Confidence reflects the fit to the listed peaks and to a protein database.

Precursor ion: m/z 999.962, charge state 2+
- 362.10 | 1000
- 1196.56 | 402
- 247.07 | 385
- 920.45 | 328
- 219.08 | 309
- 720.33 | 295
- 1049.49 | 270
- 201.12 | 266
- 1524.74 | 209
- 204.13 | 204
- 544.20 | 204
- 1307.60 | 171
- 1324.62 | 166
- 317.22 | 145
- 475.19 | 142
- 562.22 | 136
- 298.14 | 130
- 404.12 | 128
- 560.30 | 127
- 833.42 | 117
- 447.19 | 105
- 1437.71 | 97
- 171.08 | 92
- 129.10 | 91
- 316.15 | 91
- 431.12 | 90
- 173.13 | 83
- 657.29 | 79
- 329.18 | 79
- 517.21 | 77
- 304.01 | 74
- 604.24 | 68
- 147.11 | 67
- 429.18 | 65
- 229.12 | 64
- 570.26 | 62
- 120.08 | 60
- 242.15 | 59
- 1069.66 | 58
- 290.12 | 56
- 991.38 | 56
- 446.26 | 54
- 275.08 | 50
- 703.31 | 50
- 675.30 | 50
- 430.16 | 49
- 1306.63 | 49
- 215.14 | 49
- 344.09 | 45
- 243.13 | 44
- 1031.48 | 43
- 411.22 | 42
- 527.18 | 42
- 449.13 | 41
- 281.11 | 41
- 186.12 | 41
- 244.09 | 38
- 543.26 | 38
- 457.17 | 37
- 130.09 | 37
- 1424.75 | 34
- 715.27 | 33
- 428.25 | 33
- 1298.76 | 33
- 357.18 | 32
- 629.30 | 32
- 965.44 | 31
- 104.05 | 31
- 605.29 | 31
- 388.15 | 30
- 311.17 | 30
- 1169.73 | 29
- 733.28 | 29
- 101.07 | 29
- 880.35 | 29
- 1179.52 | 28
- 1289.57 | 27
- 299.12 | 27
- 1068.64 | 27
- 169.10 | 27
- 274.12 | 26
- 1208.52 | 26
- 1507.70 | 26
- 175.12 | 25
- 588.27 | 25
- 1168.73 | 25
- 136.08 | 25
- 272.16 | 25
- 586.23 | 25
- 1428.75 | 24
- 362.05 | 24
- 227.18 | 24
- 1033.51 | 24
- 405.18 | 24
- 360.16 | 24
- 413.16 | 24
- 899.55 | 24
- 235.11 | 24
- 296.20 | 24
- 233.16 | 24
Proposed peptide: DMDISLQFESLC[Carbamidomethyl]NELGK
Est. probability: 99%
PTMs: carbamidomethylation on C12; Molecular formula: C84H135N21O31S2; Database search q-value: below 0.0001; Taxon: Helicobacter cinaedi; Precursor neutral mass: 1997.909 Da; Order not shown by the fragments: D1-M2
Assignments:
* 101.07 = immonium Q
* 104.05 = immonium M
* 120.08 = immonium F
* 129.10 = y1-18
* 130.09 = y1-17
* 147.11 = y1
* 173.13 = internal-IS-28
* 186.12 = y2-18
* 201.12 = internal-IS
* 204.13 = y2
* 215.14 = internal-EL-28
* 219.08 = a2
* 229.12 = internal-DI
* 242.15 = internal-LQ
* 243.13 = internal-EL
* 244.09 = internal-NE
* 247.07 = b2
* 274.12 = internal-LC[Carbamidomethyl]
* 275.08 = internal-C[Carbamidomethyl]N
* 298.14 = internal-DIS-18
* 311.17 = internal-SLQ-18
* 316.15 = internal-DIS
* 317.22 = y3
* 329.18 = internal-SLQ
* 344.09 = b3-18
* 357.18 = internal-NEL
* 360.16 = internal-MDI
* 362.10 = b3
* 404.12 = internal-C[Carbamidomethyl]NE
* 405.18 = internal-QFE
* 428.25 = y4-18
* 446.26 = y4
* 447.19 = a4
* 457.17 = b4-18
* 475.19 = b4
* 517.21 = internal-LC[Carbamidomethyl]NE
* 544.20 = b5-18
* 560.30 = y5
* 562.22 = b5
* 657.29 = b6-18
* 675.30 = b6
* 703.31 = y6-17
* 720.33 = y6
* 833.42 = y7
* 920.45 = y8
* 1031.48 = y9-18
* 1049.49 = y9
* 1179.52 = y10-17
* 1196.56 = y10
* 1307.60 = y11-17
* 1324.62 = y11
* 1437.71 = y12
* 1507.70 = y13-17
* 1524.74 = y13

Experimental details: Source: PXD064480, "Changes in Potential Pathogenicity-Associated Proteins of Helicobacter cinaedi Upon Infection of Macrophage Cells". organism=Helicobacter cinaedi CCUG 18818 = ATCC BAA-847. Sample details: strain: ATCC BAA-847. The enzyme used for digestion was trypsin. Tandem mass spectra were obtained on Q Exactive HF.